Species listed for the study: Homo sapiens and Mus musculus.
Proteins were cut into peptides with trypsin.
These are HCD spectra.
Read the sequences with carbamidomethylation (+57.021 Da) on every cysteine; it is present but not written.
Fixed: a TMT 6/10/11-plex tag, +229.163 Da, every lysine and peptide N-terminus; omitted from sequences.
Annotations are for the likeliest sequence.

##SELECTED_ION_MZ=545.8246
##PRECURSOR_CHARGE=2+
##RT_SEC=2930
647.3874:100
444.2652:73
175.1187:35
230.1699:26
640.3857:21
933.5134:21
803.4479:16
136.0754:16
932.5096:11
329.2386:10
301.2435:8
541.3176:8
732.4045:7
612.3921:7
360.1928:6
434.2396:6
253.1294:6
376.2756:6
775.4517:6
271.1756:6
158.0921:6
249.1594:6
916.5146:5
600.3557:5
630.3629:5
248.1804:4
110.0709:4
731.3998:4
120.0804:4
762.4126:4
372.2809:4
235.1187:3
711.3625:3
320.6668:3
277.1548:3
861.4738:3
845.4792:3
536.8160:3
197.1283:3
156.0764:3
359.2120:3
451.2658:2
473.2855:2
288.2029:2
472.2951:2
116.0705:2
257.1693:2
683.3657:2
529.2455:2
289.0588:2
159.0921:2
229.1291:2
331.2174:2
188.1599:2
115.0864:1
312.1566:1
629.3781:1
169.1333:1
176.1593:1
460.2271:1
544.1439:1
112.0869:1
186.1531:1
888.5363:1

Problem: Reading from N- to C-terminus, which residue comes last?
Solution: Arginine, R.

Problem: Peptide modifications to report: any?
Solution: None to report.

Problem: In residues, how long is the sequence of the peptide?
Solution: The peptide is 7 residues long.

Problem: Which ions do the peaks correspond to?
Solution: 175.1187 (y1 +R), 288.2029 (y2 +I), 451.2658 (y3 +Y), 647.3874 (y5 +PV), 762.4126 (y6 +D), 329.2386 (b1 +V), 444.2652 (b2 +D), 541.3176 (b3 +P), 640.3857 (b4 +V), 803.4479 (b5 +Y), 158.0921 (y1-NH3), 271.1756 (y2-NH3), 434.2396 (y3-NH3), 630.3629 (y5-NH3), 301.2435 (a1), 612.3921 (a4), 775.4517 (a5), 536.8160 (precursor-H2O++), 169.1333 (internal PV-CO), 197.1283 (internal PV), 249.1594 (internal YI-CO), 277.1548 (internal YI), 312.1566 (internal DPV), 360.1928 (internal PVY), 112.0869 (immonium R-NH3), 136.0754 (immonium Y), 230.1699 (tag ion)

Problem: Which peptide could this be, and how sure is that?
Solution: VDPVYIR [confident]

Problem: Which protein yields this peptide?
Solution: Acetyl-CoA carboxylase 1 (Acaca, Q5SWU9, Mus musculus), residues 2139 to 2145.